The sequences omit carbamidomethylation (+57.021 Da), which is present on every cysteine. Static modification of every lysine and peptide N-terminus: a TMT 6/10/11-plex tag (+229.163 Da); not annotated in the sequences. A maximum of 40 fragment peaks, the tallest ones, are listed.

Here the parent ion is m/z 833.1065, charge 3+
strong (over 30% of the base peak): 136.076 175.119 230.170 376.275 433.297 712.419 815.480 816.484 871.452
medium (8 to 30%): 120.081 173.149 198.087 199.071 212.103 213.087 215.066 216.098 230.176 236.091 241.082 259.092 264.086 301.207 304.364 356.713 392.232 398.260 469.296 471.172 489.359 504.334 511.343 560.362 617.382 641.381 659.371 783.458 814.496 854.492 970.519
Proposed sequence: PAATAAAASEELSQVPDEELLR
Posterior probability: 0.90
Formula: C104[13C]4H178N27[15N]O39; Backbone bonds with an ion: 10 of 21; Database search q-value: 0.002; Protein: Coiled-coil domain-containing protein 85C (CCDC85C, A6NKD9); Residues: 4-25; Taxon: Homo sapiens; Observed mass: 2496.298 Da
Marked peaks:
175.119 → y1
230.170 → cleaved tag
398.260 → b2
469.296 → b3
471.172 → internal PDEE
641.381 → b5
659.371 → y5
712.419 → b6
783.458 → b7
854.492 → b8
871.452 → y7
970.519 → y8

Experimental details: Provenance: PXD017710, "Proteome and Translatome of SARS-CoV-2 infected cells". Sample source (organism): Homo sapiens. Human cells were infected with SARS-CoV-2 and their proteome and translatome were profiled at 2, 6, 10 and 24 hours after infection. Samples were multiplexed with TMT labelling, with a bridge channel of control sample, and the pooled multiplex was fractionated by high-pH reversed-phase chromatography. Sample details: run type: fraction series; material: cells; fraction: 2. The protease here was trypsin. MS instrument: Q Exactive HF | fragmentation: HCD.